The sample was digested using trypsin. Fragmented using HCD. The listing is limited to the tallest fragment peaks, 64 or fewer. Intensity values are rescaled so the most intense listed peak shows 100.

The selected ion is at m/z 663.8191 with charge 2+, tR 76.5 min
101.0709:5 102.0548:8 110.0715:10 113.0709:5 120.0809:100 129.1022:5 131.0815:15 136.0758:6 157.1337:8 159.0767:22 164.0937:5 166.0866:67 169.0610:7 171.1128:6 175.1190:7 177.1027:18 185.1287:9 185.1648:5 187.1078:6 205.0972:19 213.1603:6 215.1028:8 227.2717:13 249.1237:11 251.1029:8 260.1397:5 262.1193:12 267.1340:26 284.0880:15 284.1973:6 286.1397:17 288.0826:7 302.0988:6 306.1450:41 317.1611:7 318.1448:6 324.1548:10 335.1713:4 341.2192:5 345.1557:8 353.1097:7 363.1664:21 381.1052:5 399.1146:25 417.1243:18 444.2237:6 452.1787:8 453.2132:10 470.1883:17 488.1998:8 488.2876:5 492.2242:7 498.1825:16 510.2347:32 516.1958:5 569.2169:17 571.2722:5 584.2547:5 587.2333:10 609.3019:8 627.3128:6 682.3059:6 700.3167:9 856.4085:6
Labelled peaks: 166.09 [y1], 267.13 [y2], 324.15 [y3], 627.31 [y6], 302.10 [b3], 417.12 [b4], 516.20 [b5], 587.23 [b6], 700.32 [b7], 856.41 [b9], 249.12 [y2-H2O], 306.15 [y3-H2O], 453.21 [y4-H2O], 510.23 [y5-H2O], 609.30 [y6-H2O], 169.06 [b2-H2O], 284.09 [b3-H2O], 399.11 [b4-H2O], 498.18 [b5-H2O], 569.22 [b6-H2O], 682.31 [b7-H2O], 102.05 [a1], 159.08 [a2], 488.20 [a5], 157.13 [int(AL-CO)], 171.11 [int(VA)], 177.10 [int(GF-CO)], 185.13 [int(AL)], 185.16 [int(LV-CO)], 187.11 [int(DV-CO)], 205.10 [int(GF)], 213.16 [int(LV)], 215.10 [int(DV)], 262.12 [int(GFG)], 284.20 [int(VAL)], 286.14 [int(DVA)], 288.08 [int(GDD)], 341.22 [int(ALVG)], 363.17 [int(GFGT)], 120.08 [immonium F]
Ranked matches: {"EGDDVALVGFGTF": 0.90}
Elemental formula: C60H87N13O21
Calculated mass: 1325.6139 Da
Cleavages seen: 9 of 12
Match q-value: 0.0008
Precursor neutral mass: 1325.624 Da
Cleavage: one end was not made by the enzyme
Order not shown by the fragments: E1-D3, V8-G9